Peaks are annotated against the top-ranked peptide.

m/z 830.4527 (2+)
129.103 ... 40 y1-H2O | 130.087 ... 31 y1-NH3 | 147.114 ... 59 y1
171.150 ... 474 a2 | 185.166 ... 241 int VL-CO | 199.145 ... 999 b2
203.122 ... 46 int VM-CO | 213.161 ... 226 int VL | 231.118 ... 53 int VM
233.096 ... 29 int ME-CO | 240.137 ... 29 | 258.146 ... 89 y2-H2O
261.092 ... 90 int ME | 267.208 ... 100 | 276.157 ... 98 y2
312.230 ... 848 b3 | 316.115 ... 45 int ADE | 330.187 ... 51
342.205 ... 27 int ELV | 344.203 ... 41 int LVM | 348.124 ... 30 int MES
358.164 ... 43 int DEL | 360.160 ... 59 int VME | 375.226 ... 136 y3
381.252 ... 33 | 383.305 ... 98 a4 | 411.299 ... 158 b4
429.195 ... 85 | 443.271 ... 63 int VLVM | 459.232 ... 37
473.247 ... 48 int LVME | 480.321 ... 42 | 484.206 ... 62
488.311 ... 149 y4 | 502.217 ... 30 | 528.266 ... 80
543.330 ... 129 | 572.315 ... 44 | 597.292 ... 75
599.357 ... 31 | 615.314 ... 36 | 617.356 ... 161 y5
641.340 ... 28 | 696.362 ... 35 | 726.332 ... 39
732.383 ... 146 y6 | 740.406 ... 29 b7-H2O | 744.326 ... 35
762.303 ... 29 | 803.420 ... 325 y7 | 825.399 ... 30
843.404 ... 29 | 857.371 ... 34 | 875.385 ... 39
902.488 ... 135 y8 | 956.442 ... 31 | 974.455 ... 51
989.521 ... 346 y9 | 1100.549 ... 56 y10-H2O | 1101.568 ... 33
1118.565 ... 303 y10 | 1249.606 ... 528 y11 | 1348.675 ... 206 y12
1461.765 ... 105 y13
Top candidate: VVLVMESVADELVEK (0.99)
PTMs: none
Monoisotopic mass: 1658.8801 Da
Precursor error: +6.5 ppm
Backbone bonds with an ion: 13 of 14
Order not fixed by the main ion series: none

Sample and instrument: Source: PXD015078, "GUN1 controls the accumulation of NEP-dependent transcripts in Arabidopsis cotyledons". Species: Arabidopsis thaliana. Soluble protein extracts from 6-day-old seedlings grown on plates with or without the plastid translation inhibitor lincomycin were analysed by DDA proteomics to find chloroplast transit peptide fragments. Wild type and gun1 mutants were compared; the runs here are wild type (Col-0) only. Recorded for this sample: strain: Col-0; genotype: wild type; material: seedlings (cotyledons); treatment: lincomycin; time: 6 days after sowing; extract: soluble protein fraction. Protein digestion was performed with trypsin. Instrument | Q Exactive.